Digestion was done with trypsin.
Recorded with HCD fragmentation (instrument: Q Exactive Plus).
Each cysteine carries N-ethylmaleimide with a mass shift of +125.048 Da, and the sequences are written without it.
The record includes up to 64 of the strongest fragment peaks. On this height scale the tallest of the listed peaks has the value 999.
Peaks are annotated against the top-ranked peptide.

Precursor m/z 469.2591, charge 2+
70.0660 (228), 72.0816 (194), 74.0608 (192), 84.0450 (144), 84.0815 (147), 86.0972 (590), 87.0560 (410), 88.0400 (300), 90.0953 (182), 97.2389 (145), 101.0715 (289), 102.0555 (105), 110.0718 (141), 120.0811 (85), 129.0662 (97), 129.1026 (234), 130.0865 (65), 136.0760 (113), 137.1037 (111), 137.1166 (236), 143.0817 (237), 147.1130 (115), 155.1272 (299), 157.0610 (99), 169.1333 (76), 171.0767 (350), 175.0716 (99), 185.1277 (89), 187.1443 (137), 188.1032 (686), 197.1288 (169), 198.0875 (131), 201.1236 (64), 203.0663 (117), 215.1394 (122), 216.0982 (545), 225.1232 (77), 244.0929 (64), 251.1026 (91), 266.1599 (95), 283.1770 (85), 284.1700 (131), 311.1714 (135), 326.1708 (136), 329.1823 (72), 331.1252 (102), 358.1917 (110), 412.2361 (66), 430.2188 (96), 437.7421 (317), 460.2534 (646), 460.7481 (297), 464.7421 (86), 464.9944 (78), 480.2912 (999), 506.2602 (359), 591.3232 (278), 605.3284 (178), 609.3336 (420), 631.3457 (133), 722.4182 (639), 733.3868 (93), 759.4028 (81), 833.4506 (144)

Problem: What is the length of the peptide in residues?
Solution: 8 residues long.

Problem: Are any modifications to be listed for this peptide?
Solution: Yep: a heavy SILAC label on K8.

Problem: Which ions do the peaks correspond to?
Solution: 155.1272 [y1 +K(+8)], 284.1700 [y2 +E], 480.2912 [y4 +PV], 609.3336 [y5 +E], 722.4182 [y6 +L], 412.2361 [y7²⁺ +T], 216.0982 [b2 +NT], 329.1823 [b3 +L], 137.1166 [y1-H2O], 266.1599 [y2-H2O], 591.3232 [y5-H2O], 198.0875 [b2-H2O], 311.1714 [b3-H2O], 87.0560 [a1], 188.1032 [a2], 460.2534 [prec-H2O²⁺], 460.7481 [prec-NH3²⁺], 169.1333 [int. PV-CO], 187.1443 [int. TL-CO], 197.1288 [int. PV], 215.1394 [int. TL], 326.1708 [int. EPV], 70.0660 [imm(P)], 72.0816 [imm(V)], 74.0608 [imm(T)], 84.0450 [imm(E-H2O)], 86.0972 [imm(L/I)], 102.0555 [imm(E)]

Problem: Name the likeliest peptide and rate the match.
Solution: NTLEPVEK(+8)
Est. probability: 99%